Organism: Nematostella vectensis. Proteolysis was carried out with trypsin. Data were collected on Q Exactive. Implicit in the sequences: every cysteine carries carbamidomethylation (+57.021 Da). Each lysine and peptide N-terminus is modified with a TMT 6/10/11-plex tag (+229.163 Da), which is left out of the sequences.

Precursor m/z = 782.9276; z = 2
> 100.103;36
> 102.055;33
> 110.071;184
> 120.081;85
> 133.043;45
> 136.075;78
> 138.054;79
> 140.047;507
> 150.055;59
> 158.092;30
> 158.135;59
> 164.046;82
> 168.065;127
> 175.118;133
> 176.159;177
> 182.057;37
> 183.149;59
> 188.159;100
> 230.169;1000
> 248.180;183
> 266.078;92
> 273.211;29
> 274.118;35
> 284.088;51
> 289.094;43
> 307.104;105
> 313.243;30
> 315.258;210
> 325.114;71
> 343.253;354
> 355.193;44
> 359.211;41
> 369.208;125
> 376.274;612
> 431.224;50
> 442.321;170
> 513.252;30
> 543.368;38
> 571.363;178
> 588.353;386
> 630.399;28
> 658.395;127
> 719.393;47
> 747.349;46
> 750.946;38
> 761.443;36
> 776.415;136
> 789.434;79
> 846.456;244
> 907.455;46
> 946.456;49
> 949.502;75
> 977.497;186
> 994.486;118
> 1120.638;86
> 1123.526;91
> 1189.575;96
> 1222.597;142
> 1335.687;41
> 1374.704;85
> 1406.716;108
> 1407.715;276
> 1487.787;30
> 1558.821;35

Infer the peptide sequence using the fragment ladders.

The precursor ion (m/z 782.9276, charge 2+) has a neutral mass of 1563.841 Da.

y fragments, read from the C-terminus, starting with one water and one proton (19.018):
y1 376.274: +357.256 = K(+229.16)
y3 588.353: +212.079 = possibly D + P (order not shown)
y4 719.393: +131.040 = M
y5 776.415: +57.022 = G
y6 907.455: +131.040 = M
y7 994.486: +87.031 = S
y8 1123.526: +129.040 = E
y9 1222.597: +99.071 = V
Going from the last y ion to the whole peptide (MH+): 342.25 = L/I with the terminal +229.16

In the b series, reading runs from the N-terminus and begins at a proton (1.007):
b1 343.253: +342.246 = L/I with the terminal +229.16
b2 442.321: +99.068 = V
b3 571.363: +129.042 = E
b4 658.395: +87.032 = S
b5 789.434: +131.039 = M
b6 846.456: +57.022 = G
b7 977.497: +131.041 = M
b9 1189.575: +212.078 = possibly D + P (order not shown)
Final b -> MH+ less water: 357.26 = K(+229.16)

What the steps support is LVESMGM[212.078]K; they leave the rest open. L = Leu or Ile.

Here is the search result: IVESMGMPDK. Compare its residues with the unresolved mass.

212.078 = PD (calculated 212.080)
Total: 1563.841 Da calculated, 1563.841 Da from the precursor.

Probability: 0.99
Fragment assignments: [(102.055, "imm. E"), (230.169, "cleaved tag"), (315.258, "a1"), (343.253, "b1"), (376.274, "y1"), (442.321, "b2"), (543.368, "a3"), (571.363, "b3"), (588.353, "y3"), (630.399, "a4"), (658.395, "b4"), (719.393, "y4"), (761.443, "a5"), (776.415, "y5"), (789.434, "b5"), (846.456, "b6"), (907.455, "y6"), (949.502, "a7"), (977.497, "b7"), (994.486, "y7"), (1123.526, "y8"), (1189.575, "b9"), (1222.597, "y9")]